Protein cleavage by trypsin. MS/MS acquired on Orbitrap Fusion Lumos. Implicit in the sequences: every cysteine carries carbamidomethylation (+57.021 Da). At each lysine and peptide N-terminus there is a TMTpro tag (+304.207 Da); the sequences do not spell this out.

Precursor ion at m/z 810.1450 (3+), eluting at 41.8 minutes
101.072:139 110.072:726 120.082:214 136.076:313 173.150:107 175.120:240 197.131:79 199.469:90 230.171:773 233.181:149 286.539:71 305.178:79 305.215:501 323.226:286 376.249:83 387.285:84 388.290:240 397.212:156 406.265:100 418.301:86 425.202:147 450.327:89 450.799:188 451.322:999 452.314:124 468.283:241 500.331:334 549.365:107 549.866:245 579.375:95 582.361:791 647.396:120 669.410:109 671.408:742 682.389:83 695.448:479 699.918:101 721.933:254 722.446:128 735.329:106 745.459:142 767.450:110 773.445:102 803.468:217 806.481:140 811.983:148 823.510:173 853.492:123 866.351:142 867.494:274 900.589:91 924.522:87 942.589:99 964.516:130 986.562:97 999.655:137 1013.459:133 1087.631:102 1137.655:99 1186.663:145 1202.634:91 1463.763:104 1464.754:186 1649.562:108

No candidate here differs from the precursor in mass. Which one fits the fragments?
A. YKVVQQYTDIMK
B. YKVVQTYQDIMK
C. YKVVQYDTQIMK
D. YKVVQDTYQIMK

D fits best. Match counts for b and y ions: 11 for A, 11 for B, 13 for C and 17 for D.

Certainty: 0.99
Assignments: 451.322 y(1)+, 582.361 y(2)+, 695.448 y(3)+, 823.510 y(4)+, 986.562 y(5)+, 1087.631 y(6)+, 1202.634 y(7)+, 468.283 b(1)+, 900.589 b(2)+, 450.799 b(2)++, 999.655 b(3)+, 500.331 b(3)++, 549.866 b(4)++, 671.408 b(6)++, 721.933 b(7)++, 803.468 b(8)++, 867.494 b(9)++, 806.481 y(4)-NH3+, 101.072 immonium Q, 136.076 immonium Y, 305.215 whole tag